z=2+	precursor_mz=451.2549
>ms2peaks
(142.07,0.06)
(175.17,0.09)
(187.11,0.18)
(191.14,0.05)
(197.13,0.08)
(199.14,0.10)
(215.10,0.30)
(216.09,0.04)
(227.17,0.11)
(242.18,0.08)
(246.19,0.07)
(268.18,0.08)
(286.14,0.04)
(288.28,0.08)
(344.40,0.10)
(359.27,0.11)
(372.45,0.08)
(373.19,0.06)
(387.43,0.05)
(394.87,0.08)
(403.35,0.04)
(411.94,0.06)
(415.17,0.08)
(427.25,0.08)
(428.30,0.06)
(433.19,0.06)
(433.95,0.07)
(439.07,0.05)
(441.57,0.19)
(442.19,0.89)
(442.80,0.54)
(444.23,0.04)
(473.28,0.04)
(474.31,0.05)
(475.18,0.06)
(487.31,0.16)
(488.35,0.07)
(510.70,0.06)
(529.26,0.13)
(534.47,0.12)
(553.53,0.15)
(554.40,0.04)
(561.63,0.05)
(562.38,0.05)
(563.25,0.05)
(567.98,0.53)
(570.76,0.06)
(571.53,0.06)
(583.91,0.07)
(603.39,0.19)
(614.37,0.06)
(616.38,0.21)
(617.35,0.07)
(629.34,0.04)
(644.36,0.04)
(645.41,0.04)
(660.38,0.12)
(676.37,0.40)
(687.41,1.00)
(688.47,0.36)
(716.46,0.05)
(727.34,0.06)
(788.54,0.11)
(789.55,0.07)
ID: LTAEQALR
Conf.: 0.99
Mods: none
Precursor error: -8.5 ppm
Share of listed intensity explained: 49%
Bond coverage: 7 of 7
Order taken from the database: none
Peak labels: 175.17 [y1] | 288.28 [y2] | 359.27 [y3] | 487.31 [y4] | 616.38 [y5] | 687.41 [y6] | 344.40 [y6 2+] | 788.54 [y7] | 394.87 [y7 2+] | 215.10 [b2] | 286.14 [b3] | 415.17 [b4] | 614.37 [b6] | 727.34 [b7] | 197.13 [b2-H2O] | 268.18 [b3-H2O] | 187.11 [a2] | 442.19 [precursor-H2O 2+] | 488.35 [y4 M+1] | 617.35 [y5 M+1] | 688.47 [y6 M+1]

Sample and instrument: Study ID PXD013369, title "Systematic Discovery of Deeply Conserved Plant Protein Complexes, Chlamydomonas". Taxonomy: Chlamydomonas reinhardtii. Experimental condition: run type: fraction series; strain: UTEX 2337 (cell wall-less); material: whole cells; extract: nuclear extract (CelLytic PN kit); method: size exclusion fractionation (BioSep-SEC-s4000), Orbitrap Fusion; fraction: 34. Digestion: trypsin. Fragments were measured at unit resolution, so match them within 0.5 m/z.